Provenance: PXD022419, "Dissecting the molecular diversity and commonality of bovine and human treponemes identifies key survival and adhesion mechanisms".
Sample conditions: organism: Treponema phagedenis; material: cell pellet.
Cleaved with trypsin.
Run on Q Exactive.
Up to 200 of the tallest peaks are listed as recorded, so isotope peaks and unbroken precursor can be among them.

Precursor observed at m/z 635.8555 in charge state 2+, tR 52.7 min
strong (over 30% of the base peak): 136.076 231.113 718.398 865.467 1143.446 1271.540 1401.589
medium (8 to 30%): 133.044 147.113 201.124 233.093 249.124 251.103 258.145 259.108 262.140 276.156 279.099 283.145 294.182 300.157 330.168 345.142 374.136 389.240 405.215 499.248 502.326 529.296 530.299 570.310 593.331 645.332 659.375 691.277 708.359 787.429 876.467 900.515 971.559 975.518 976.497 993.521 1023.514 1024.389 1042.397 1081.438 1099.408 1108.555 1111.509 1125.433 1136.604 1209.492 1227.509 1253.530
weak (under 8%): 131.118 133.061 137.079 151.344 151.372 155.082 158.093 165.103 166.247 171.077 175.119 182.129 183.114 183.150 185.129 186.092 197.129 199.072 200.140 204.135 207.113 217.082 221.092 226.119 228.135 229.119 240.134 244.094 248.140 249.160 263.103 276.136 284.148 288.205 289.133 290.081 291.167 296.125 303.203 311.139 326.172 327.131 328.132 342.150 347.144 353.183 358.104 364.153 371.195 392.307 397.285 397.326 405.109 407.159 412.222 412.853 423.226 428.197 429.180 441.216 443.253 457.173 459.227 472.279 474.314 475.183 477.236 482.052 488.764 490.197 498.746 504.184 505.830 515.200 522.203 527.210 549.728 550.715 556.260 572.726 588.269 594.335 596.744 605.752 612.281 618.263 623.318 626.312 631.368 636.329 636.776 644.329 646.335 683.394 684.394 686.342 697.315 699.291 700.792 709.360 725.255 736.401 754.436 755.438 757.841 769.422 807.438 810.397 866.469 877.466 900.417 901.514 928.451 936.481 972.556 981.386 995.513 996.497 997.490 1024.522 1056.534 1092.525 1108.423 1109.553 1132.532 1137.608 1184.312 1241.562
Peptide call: ADIALQEELIR (0.90)
Monoisotopic mass: 1269.6929 Da | Intensity explained: 7% | Bonds covered: 6 of 10 | Protein: Flagellar basal body-associated protein FliL (fliL, A0A0B7GYU7)
Fragment assignments: 158.09: y1-NH3+; 175.12: y1+; 288.21: y2+; 300.16: b3+; 353.18: b4-H2O+; 371.20: b4+; 659.38: y5+; 769.42: y6-H2O+; 787.43: y6+; 900.52: y7+; 901.51: y7+ isotope; 971.56: y8+; 972.56: y8+ isotope
Likely interfering peptide: YDQFSELIEK (2+), giving 147.11: y1+; 276.16: y2+; 279.10: b2+; 389.24: y3+; 407.16: b3+; 502.33: y4+; 631.37: y5+; 718.40: y6+; 865.47: y7+; 993.52: y8+; 1108.56: y9+